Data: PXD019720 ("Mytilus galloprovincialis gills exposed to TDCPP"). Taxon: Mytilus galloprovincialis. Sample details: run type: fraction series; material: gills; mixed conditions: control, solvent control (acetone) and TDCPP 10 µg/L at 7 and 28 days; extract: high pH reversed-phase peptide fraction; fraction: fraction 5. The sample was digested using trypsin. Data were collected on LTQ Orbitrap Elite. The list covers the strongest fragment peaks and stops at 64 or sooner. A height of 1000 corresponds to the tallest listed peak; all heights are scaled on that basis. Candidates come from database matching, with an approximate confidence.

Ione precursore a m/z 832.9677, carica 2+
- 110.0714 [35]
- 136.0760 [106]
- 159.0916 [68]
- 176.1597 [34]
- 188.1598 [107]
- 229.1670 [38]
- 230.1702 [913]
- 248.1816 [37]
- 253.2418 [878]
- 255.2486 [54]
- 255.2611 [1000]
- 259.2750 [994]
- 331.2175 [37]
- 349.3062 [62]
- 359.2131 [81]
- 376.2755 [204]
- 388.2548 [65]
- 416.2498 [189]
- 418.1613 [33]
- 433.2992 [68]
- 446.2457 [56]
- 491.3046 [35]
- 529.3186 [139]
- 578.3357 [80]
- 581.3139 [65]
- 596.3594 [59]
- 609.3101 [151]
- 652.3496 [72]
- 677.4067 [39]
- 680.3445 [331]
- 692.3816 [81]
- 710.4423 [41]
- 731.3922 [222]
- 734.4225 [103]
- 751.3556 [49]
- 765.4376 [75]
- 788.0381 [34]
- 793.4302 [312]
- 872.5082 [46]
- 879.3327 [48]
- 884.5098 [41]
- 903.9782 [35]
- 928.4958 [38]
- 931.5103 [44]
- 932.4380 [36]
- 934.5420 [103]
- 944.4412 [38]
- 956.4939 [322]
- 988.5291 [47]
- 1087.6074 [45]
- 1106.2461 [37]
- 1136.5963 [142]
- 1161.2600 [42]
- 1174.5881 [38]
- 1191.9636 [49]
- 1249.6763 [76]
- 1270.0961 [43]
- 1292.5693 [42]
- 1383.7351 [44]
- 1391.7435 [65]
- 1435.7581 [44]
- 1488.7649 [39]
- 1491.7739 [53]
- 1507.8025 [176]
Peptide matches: {"[TMT6plex]-WISDTVGVSDK[TMT6plex]": "99%"}
PTMs: a TMT 6/10/11-plex tag on the N-terminus and a TMT 6/10/11-plex tag on K11 | Elemental formula: C69[13C]8H123N15[15N]2O23 | Monoisotopic mass: 1663.9187 Da | Share of listed intensity explained: 27% | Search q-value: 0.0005 | Species: Mytilus galloprovincialis
Fragment matches:
- 110.0714 [35] unknown
- 136.0760 [106] unknown
- 159.0916 [68] imm. W
- 176.1597 [34] unknown
- 188.1598 [107] unknown
- 229.1670 [38] unknown
- 230.1702 [913] tag ion
- 248.1816 [37] unknown
- 253.2418 [878] unknown
- 255.2486 [54] unknown
- 255.2611 [1000] unknown
- 259.2750 [994] unknown
- 331.2175 [37] unknown
- 349.3062 [62] unknown
- 359.2131 [81] unknown
- 376.2755 [204] y1
- 388.2548 [65] a1
- 416.2498 [189] b1
- 418.1613 [33] unknown
- 433.2992 [68] unknown
- 446.2457 [56] unknown
- 491.3046 [35] y2
- 529.3186 [139] unknown
- 578.3357 [80] y3
- 581.3139 [65] unknown
- 596.3594 [59] unknown
- 609.3101 [151] unknown
- 652.3496 [72] unknown
- 677.4067 [39] y4
- 680.3445 [331] unknown
- 692.3816 [81] unknown
- 710.4423 [41] unknown
- 731.3922 [222] b4
- 734.4225 [103] y5
- 751.3556 [49] unknown
- 765.4376 [75] unknown
- 788.0381 [34] unknown
- 793.4302 [312] unknown
- 872.5082 [46] unknown
- 879.3327 [48] unknown
- 884.5098 [41] unknown
- 903.9782 [35] unknown
- 928.4958 [38] unknown
- 931.5103 [44] b6
- 932.4380 [36] unknown
- 934.5420 [103] y7
- 944.4412 [38] unknown
- 956.4939 [322] unknown
- 988.5291 [47] b7
- 1087.6074 [45] b8
- 1106.2461 [37] unknown
- 1136.5963 [142] y9
- 1161.2600 [42] unknown
- 1174.5881 [38] unknown
- 1191.9636 [49] unknown
- 1249.6763 [76] y10
- 1270.0961 [43] unknown
- 1292.5693 [42] unknown
- 1383.7351 [44] unknown
- 1391.7435 [65] unknown
- 1435.7581 [44] unknown
- 1488.7649 [39] unknown
- 1491.7739 [53] unknown
- 1507.8025 [176] unknown